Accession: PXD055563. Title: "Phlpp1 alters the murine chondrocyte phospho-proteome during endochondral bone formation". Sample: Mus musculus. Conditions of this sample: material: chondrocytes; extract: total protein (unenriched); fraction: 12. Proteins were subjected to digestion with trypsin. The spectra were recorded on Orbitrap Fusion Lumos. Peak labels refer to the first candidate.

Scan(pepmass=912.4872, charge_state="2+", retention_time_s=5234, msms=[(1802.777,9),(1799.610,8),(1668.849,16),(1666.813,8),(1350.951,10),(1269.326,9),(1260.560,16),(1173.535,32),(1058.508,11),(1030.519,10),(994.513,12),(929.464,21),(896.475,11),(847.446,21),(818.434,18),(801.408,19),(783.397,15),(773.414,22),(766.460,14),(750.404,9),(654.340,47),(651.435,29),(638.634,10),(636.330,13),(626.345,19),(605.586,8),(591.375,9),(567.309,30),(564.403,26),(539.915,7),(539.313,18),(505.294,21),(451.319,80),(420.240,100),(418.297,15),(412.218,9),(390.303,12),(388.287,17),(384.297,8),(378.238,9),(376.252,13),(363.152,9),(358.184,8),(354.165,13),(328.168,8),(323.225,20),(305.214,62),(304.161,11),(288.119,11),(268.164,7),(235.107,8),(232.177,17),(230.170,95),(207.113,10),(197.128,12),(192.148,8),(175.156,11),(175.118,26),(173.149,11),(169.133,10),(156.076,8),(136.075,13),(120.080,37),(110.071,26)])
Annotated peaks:
mz,ion
451.32,y1
564.40,y2
651.44,y3
766.46,y4
420.24,b1
567.31,b2
654.34,b3
801.41,b4
929.46,b5
1058.51,b6
1173.54,b7
1260.56,b8
636.33,b3-H2O
783.40,b4-H2O
539.31,a2
626.35,a3
773.41,a4
1030.52,a6
207.11,int(FS-CO)
235.11,int(FS)
120.08,F immonium
305.21,tag ion
Shortlist:
- [+304.2071]-DFSFQEDSLK[+304.2071] 99%
Modifications: a TMTpro tag on the N-terminus and a TMTpro tag on K10; Calculated monoisotopic mass: 1822.9598 Da; Precursor error: +0.0 ppm; Bonds covered: 9 of 9; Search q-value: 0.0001; From protein: Utrophin (Utrn, E9Q6R7); Residues: 1902-1911; Residues the ladder does not order: none